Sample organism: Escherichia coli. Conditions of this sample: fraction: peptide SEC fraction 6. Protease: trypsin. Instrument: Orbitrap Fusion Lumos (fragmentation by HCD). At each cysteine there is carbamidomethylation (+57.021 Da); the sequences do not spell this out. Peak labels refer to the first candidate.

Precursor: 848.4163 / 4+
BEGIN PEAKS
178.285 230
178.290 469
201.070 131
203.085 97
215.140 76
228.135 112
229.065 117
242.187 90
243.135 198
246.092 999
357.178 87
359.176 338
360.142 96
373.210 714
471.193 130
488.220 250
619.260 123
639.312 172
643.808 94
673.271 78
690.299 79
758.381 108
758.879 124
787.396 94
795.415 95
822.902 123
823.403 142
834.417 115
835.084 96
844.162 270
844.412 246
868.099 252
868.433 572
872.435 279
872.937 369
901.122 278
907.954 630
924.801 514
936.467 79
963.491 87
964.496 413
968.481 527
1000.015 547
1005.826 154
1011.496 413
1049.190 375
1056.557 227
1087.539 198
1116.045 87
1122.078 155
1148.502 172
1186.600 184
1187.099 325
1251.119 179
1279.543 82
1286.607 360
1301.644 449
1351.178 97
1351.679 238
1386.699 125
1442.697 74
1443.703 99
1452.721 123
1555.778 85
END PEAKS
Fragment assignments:
| m/z | ion |
|---|---|
| 203.09 | int. MA |
| 215.14 | int. LE-CO |
| 228.14 | int. NL |
| 229.07 | b2-NH3 |
| 243.14 | int. LE |
| 246.09 | b2 |
| 357.18 | int. NLE |
| 359.18 | b3 |
| 360.14 | int. TEE |
| 373.21 | y3 |
| 471.19 | b4-NH3 |
| 488.22 | b4 |
| 619.26 | b5 |
| 643.81 | y10^2 |
| 673.27 | b6-NH3 |
| 690.30 | b6 |
| 758.38 | y12^2 |
| 758.88 | y12^2+i |
| 822.90 | y13^2 |
| 823.40 | y13^2+i |
| 834.42 | y21^3 |
| 844.16 | precursor-NH3^4 |
| 844.41 | precursor-NH3^4+i |
| 868.10 | y22^3 |
| 868.43 | y22^3+i |
| 872.44 | y14^2 |
| 872.94 | y14^2+i |
| 901.12 | y23^3 |
| 907.95 | y15^2 |
| 924.80 | y24^3 |
| 964.50 | y16^2 |
| 968.48 | y25^3 |
| 1000.02 | y17^2 |
| 1011.50 | y26^3 |
| 1049.19 | y27^3 |
| 1056.56 | y18^2 |
| 1122.08 | y19^2 |
| 1148.50 | b10 |
| 1186.60 | y20^2 |
| 1187.10 | y20^2+i |
| 1251.12 | y21^2 |
| 1279.54 | b11 |
| 1286.61 | y10 |
| 1301.64 | y22^2 |
| 1351.18 | y23^2 |
| 1351.68 | y23^2+i |
| 1386.70 | y24^2 |
| 1443.70 | y25-NH3^2 |
Match: MNLEMAVTEEMLAIAVETKPHFCCLVPEK
P(correct): 99%
Also possible: none in contention
Modified residues: only the fixed ones
Molecular formula: C147H240N36O45S5
Mass error: +4.7 ppm
Matched intensity: 85%
Backbone bonds with an ion: 18 of 28
Observed mass: 3389.636 Da
Residues whose order the peaks leave open: M1-N2, T18-K19, P20-V26, P27-K29